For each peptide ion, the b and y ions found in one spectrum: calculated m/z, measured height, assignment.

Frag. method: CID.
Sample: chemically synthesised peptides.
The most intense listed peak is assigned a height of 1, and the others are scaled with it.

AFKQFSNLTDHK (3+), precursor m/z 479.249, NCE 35
219.1128  0.135 <b2>,
250.6268  0.038 <y4^2+>,
284.1717  0.269 <y2>,
307.1689  0.077 <y5^2+>,
311.6710  0.250 <b5^2+>,
347.2078  0.058 <b3>,
355.1870  0.096 <b6^2+>,
364.1903  0.096 <y6^2+>,
399.1987  0.404 <y3>,
407.7063  0.096 <y7^2+>,
412.2085  0.077 <b7^2+>,
468.7505  0.154 <b8^2+>,
500.2463  0.577 <y4>,
519.2744  0.038 <b9^2+>,
545.2698  0.135 <y9^2+>,
576.7878  0.077 <b10^2+>,
609.3173  1.000 <y10^2+>,
613.3304  0.231 <y5>,
622.3348  0.231 <b5>,
645.3173  0.115 <b11^2+>,
682.8515  0.192 <y11^2+>,
709.3668  0.096 <b6>,
727.3734  0.192 <y6>,
814.4053  0.038 <y7>,
823.4097  0.115 <b7>

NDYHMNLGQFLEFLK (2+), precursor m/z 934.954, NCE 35
393.1405  0.040 <b3>,
407.2653  0.090 <y3>,
530.1994  0.170 <b4>,
536.3079  0.100 <y4>,
537.2271  0.050 <b9^2+>,
610.7613  0.020 <b10^2+>,
649.3920  0.080 <y5>,
661.2399  0.180 <b5>,
667.3033  0.020 <b11^2+>,
731.8246  0.070 <b12^2+>,
738.8870  0.480 <y12^2+>,
775.2828  0.130 <b6>,
796.4603  0.160 <y6>,
805.3588  0.050 <b13^2+>,
820.4187  1.000 <y13^2+>,
861.9009  0.050 <b14^2+>,
877.9322  0.090 <y14^2+>,
888.3669  0.280 <b7>,
924.5189  0.050 <y7>,
945.3883  0.020 <b8>,
981.5404  0.480 <y8>,
1073.4469  0.110 <b9>,
1094.6245  0.180 <y9>,
1208.6674  0.470 <y10>,
1220.5153  0.080 <b10>,
1333.5994  0.100 <b11>,
1339.7079  0.460 <y11>,
1462.6420  0.120 <b12>,
1476.7667  0.110 <y12>,
1609.7104  0.070 <b13>,
1722.7944  0.050 <b14>

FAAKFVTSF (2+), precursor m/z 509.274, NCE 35
166.0863  0.480 <y1>,
219.1128  0.370 <b2>,
253.1183  0.440 <y2>,
290.1499  0.080 <b3>,
354.1660  0.320 <y3>,
383.2183  0.020 <b7^2+>,
400.2211  0.020 <y7^2+>,
418.2449  0.330 <b4>,
426.7343  0.430 <b8^2+>,
435.7396  0.070 <y8^2+>,
453.2344  0.050 <y4>,
565.3133  0.060 <b5>,
600.3028  0.140 <y5>,
664.3817  0.600 <b6>,
728.3978  0.170 <y6>,
765.4294  0.650 <b7>,
799.4349  1.000 <y7>,
852.4614  0.910 <b8>,
870.4720  0.100 <y8>

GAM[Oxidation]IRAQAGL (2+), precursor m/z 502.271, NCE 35
189.1234  0.254 <y2>,
260.1605  0.305 <y3>,
276.1013  0.153 <b3>,
364.7243  0.051 <y7^2+>,
372.6947  0.119 <b7^2+>,
388.2191  0.153 <y4>,
389.1853  0.203 <b4>,
408.2133  0.559 <b8^2+>,
436.7240  0.593 <b9^2+>,
438.2420  0.644 <y8^2+>,
459.2562  0.288 <y5>,
473.7606  0.203 <y9^2+>,
545.2864  0.322 <b5>,
615.3573  0.390 <y6>,
616.3235  0.356 <b6>,
728.4413  0.322 <y7>,
744.3821  1.000 <b7>,
815.4193  0.576 <b8>,
872.4407  0.186 <b9>,
875.4767  0.051 <y8>

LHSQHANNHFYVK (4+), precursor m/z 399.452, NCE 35
147.1128  0.073 <y1>,
205.1259  0.012 <y3^2+>,
246.1812  0.049 <y2>,
251.1503  0.281 <b2>,
269.8098  0.024 <y6^3+>,
278.6601  0.219 <y4^2+>,
301.4791  0.012 <b8^3+>,
302.1535  0.146 <b5^2+>,
338.1823  0.342 <b3>,
347.1896  0.281 <y5^2+>,
377.1894  0.122 <y9^3+>,
404.2110  0.012 <y6^2+>,
409.2445  0.195 <y3>,
419.8756  0.024 <y10^3+>,
448.8863  1.000 <y11^3+>,
450.5427  0.207 <b11^3+>,
451.7150  0.171 <b8^2+>,
461.2325  0.110 <y7^2+>,
466.2408  0.037 <b4>,
483.5655  0.183 <b12^3+>,
494.5726  0.915 <y12^3+>,
496.7511  0.342 <y8^2+>,
520.2444  0.219 <b9^2+>,
556.3130  0.293 <y4>,
565.2805  0.159 <y9^2+>,
593.7787  0.098 <b10^2+>,
603.2997  0.012 <b5>,
672.8258  0.012 <y11^2+>,
675.3104  0.061 <b11^2+>

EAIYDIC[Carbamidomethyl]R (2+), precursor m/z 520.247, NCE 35
175.1190  0.240 <y1>,
201.0870  0.130 <b2>,
282.1339  0.010 <y4^2+>,
314.1711  0.110 <b3>,
335.1496  0.580 <y2>,
363.6656  0.180 <y5^2+>,
420.2076  0.360 <y6^2+>,
448.2337  0.500 <y3>,
455.7262  0.230 <y7^2+>,
477.2344  0.110 <b4>,
563.2606  1.000 <y4>,
592.2613  0.040 <b5>,
705.3454  0.030 <b6>,
726.3239  0.930 <y5>,
839.4080  0.140 <y6>,
865.3760  0.070 <b7>

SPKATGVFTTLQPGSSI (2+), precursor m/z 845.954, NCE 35
384.2242  0.010 <b4>,
394.7187  0.020 <b8^2+>,
445.2425  0.010 <b9^2+>,
460.2402  0.630 <y5>,
485.2718  0.030 <b5>,
542.2933  0.020 <b6>,
588.2988  0.110 <y6>,
616.3377  0.010 <b12^2+>,
641.3617  0.160 <b7>,
664.8641  0.020 <b13^2+>,
701.3828  0.050 <y7>,
736.8908  0.100 <b15^2+>,
753.9117  0.030 <y15^2+>,
780.4069  0.130 <b16^2+>,
788.4301  0.310 <b8>,
802.4305  0.100 <y8>,
889.4778  0.100 <b9>,
903.4782  0.070 <y9>,
990.5255  0.050 <b10>,
1050.5466  0.140 <y10>,
1103.6095  0.220 <b11>,
1206.6365  0.030 <y12>,
1231.6681  1.000 <b12>,
1307.6842  0.020 <y13>,
1385.7423  0.010 <b14>